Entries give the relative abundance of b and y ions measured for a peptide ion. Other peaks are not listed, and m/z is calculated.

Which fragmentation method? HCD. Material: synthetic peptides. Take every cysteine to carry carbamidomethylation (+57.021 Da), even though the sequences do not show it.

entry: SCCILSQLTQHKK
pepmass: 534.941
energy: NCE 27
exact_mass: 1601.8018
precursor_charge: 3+
mzs: [147.113, 248.070, 275.208, 321.190, 377.732, 408.101, 412.267, 485.277, 521.185, 540.325, 541.819, 598.362, 634.269, 641.373, 678.377, 754.457, 758.392, 849.359, 882.516, 969.548, 1082.632]
intensities: [41, 180, 19, 6, 6, 48, 17, 93, 28, 15, 177, 211, 21, 59, 999, 43, 80, 5, 16, 64, 38]
label: ["y(1)", "b(2)", "y(2)", "y(5)^2+", "y(6)^2+", "b(3)", "y(3)", "y(8)^2+", "b(4)", "y(4)", "y(9)^2+", "y(10)^2+", "b(5)", "y(5)", "y(11)^2+", "y(6)", "y(12)^2+", "b(7)", "y(7)", "y(8)", "y(9)"]

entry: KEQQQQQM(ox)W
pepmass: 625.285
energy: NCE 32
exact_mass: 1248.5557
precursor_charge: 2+
mzs: [205.097, 258.145, 321.664, 352.133, 385.693, 386.203, 449.723, 480.191, 514.262, 523.240, 642.321, 770.379, 898.438, 1045.473]
intensities: [714, 150, 141, 999, 430, 490, 327, 159, 310, 184, 524, 582, 689, 212]
label: ["y(1)", "b(2)", "b(5)^2+", "y(2)", "b(6)^2+", "b(3)", "b(7)^2+", "y(3)", "b(4)", "b(8)^2+", "b(5)", "b(6)", "b(7)", "b(8)"]

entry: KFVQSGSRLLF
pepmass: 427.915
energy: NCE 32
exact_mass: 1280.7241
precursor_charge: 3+
mzs: [166.086, 276.171, 279.170, 375.239, 445.746, 502.288, 503.298, 548.355, 558.830, 635.388, 692.409, 779.441]
intensities: [999, 74, 26, 179, 250, 86, 32, 37, 43, 134, 179, 185]
label: ["y(1)", "b(2)", "y(2)", "b(3)", "b(8)^2+", "b(9)^2+", "b(4)", "y(4)", "b(10)^2+", "y(5)", "y(6)", "y(7)"]

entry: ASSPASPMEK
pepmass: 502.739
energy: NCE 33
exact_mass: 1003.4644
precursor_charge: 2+
mzs: [147.113, 159.076, 276.155, 343.161, 380.189, 407.196, 423.705, 504.249, 591.281, 662.318, 759.371, 846.403, 933.435]
intensities: [254, 93, 119, 27, 999, 58, 92, 586, 629, 550, 658, 170, 41]
label: ["y(1)", "b(2)", "y(2)", "b(4)", "y(7)^2+", "y(3)", "y(8)^2+", "y(4)", "y(5)", "y(6)", "y(7)", "y(8)", "y(9)"]

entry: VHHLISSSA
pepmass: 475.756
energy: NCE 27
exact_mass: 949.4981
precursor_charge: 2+
mzs: [177.087, 237.135, 244.142, 264.119, 300.684, 344.200, 351.151, 374.194, 387.716, 426.222, 431.233, 464.235, 487.278, 577.319, 600.362, 687.394, 714.378, 774.426, 851.437, 861.458]
intensities: [999, 181, 14, 200, 151, 268, 167, 420, 196, 15, 382, 43, 656, 17, 862, 286, 72, 125, 36, 71]
label: ["y(2)", "b(2)", "b(4)^2+", "y(3)", "b(5)^2+", "b(6)^2+", "y(4)", "b(3)", "b(7)^2+", "y(8)^2+", "b(8)^2+", "y(5)", "b(4)", "y(6)", "b(5)", "b(6)", "y(7)", "b(7)", "y(8)", "b(8)"]

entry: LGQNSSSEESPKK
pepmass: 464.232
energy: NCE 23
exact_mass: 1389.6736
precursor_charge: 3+
mzs: [147.113, 171.113, 299.171, 359.193, 372.261, 402.709, 446.225, 459.293, 489.741, 500.246, 546.762, 587.278, 588.335, 610.791, 639.302, 717.378, 804.410, 891.442]
intensities: [15, 123, 50, 40, 36, 30, 69, 50, 101, 25, 236, 30, 69, 296, 999, 38, 43, 30]
label: ["y(1)", "b(2)", "b(3)", "y(6)^2+", "y(3)", "y(7)^2+", "y(8)^2+", "y(4)", "y(9)^2+", "b(5)", "y(10)^2+", "b(6)", "y(5)", "y(11)^2+", "y(12)^2+", "y(6)", "y(7)", "y(8)"]

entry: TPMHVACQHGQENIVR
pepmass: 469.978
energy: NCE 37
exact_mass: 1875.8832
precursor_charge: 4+
mzs: [175.119, 199.108, 274.187, 387.271, 467.207, 476.752, 501.314, 516.588, 560.268, 568.264, 620.796, 624.274, 630.357, 656.315, 705.849, 758.416, 774.378, 815.437, 952.496, 1080.554, 1240.585, 1311.622]
intensities: [845, 163, 785, 338, 252, 210, 296, 186, 95, 88, 147, 55, 272, 380, 195, 204, 122, 999, 371, 81, 96, 144]
label: ["y(1)", "b(2)", "y(2)", "y(3)", "b(4)", "y(8)^2+", "y(4)", "y(13)^3+", "y(14)^3+", "b(15)^3+", "y(10)^2+", "b(11)^2+", "y(5)", "y(11)^2+", "y(12)^2+", "y(6)", "y(13)^2+", "y(7)", "y(8)", "y(9)", "y(10)", "y(11)"]

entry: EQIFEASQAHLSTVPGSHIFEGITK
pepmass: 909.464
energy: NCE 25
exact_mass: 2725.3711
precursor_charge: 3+
mzs: [147.113, 248.160, 258.108, 371.193, 418.266, 593.317, 642.851, 694.377, 736.891, 771.383, 807.461, 861.962, 897.481, 944.520, 961.510, 1005.026, 1040.545, 1105.066, 1178.600, 1185.626, 1235.142, 1284.695, 1472.774]
intensities: [52, 49, 696, 310, 54, 999, 60, 172, 44, 41, 48, 175, 122, 46, 45, 212, 447, 438, 723, 859, 423, 104, 100]
label: ["y(1)", "y(2)", "b(2)", "b(3)", "y(4)", "y(11)^2+", "y(12)^2+", "y(6)", "y(14)^2+", "b(14)^2+", "y(7)", "y(16)^2+", "y(17)^2+", "y(8)", "y(18)^2+", "y(19)^2+", "y(20)^2+", "y(21)^2+", "y(22)^2+", "y(11)", "y(23)^2+", "y(12)", "y(14)"]

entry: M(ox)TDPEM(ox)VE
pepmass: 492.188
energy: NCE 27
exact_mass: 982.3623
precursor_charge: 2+
mzs: [148.060, 247.129, 249.090, 364.117, 461.170, 590.213, 737.248, 836.316]
intensities: [999, 486, 98, 146, 70, 319, 783, 227]
label: ["y(1)", "y(2)", "b(2)", "b(3)", "b(4)", "b(5)", "b(6)", "b(7)"]

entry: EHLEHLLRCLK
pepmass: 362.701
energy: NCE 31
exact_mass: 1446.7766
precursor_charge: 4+
mzs: [147.113, 260.197, 267.109, 288.668, 313.857, 345.210, 356.871, 380.193, 394.566, 396.870, 401.752, 420.228, 434.564, 440.252, 470.281, 509.235, 514.785, 534.803, 576.329, 591.345, 646.294, 689.413, 802.497]
intensities: [422, 63, 558, 24, 264, 527, 23, 541, 195, 108, 999, 123, 363, 223, 582, 78, 16, 297, 236, 67, 23, 397, 266]
label: ["y(1)", "y(2)", "b(2)", "y(4)^2+", "y(7)^3+", "y(5)^2+", "y(8)^3+", "b(3)", "y(9)^3+", "b(9)^3+", "y(6)^2+", "y(3)", "b(10)^3+", "y(10)^3+", "y(7)^2+", "b(4)", "b(8)^2+", "y(8)^2+", "y(4)", "y(9)^2+", "b(5)", "y(5)", "y(6)"]

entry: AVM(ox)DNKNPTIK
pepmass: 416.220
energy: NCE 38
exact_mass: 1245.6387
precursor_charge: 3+
mzs: [147.113, 171.113, 229.652, 260.197, 318.148, 361.245, 458.297, 538.774, 572.340]
intensities: [999, 502, 152, 455, 79, 228, 455, 62, 105]
label: ["y(1)", "b(2)", "y(4)^2+", "y(2)", "b(3)", "y(3)", "y(4)", "y(9)^2+", "y(5)"]